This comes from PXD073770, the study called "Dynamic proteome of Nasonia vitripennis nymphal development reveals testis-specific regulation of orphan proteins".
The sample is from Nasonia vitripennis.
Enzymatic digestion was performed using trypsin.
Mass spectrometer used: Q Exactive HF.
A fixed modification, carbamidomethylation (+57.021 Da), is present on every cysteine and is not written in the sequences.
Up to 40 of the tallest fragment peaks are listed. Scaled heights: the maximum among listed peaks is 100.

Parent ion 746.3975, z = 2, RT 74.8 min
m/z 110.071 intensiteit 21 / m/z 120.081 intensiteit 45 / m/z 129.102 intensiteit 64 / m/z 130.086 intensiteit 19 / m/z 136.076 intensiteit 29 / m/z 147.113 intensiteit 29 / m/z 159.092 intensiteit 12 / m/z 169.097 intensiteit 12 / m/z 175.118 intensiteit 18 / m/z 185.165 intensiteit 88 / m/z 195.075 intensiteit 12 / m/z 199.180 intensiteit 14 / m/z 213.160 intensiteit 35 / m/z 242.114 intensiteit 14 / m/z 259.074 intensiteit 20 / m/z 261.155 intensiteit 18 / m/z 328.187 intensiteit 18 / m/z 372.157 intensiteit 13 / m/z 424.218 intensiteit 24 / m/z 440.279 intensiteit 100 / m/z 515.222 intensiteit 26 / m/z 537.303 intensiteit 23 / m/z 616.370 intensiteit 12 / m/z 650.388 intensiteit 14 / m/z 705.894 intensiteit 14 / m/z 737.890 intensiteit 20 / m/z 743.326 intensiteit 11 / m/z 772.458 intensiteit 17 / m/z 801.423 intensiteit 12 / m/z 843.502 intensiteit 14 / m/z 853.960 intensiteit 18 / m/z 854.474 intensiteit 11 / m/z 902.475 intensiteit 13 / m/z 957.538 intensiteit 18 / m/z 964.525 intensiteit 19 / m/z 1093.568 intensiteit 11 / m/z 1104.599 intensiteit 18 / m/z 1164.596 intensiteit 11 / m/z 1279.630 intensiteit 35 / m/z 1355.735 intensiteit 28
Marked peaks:
- y1-H2O, 129.102
- y1-NH3, 130.086
- imm Y, 136.076
- y1, 147.113
- imm W, 159.092
- a2, 185.165
- b2, 213.160
- y2, 261.155
- b3, 328.187
- y3, 424.218
- int AEWQ, 515.222
- y4, 537.303
- y5, 650.388
- y7, 964.525
- y8, 1093.568
- y9, 1164.596
- y10, 1279.630
Putative IDs:
1. IVDAEWQILYNK - 99%
Precursor error: +2.4 ppm | Intensity explained: 50% | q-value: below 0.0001 | Organism: Nasonia vitripennis | Observed mass: 1490.780 Da | Residues whose order the peaks leave open: I1-V2, W6-Q7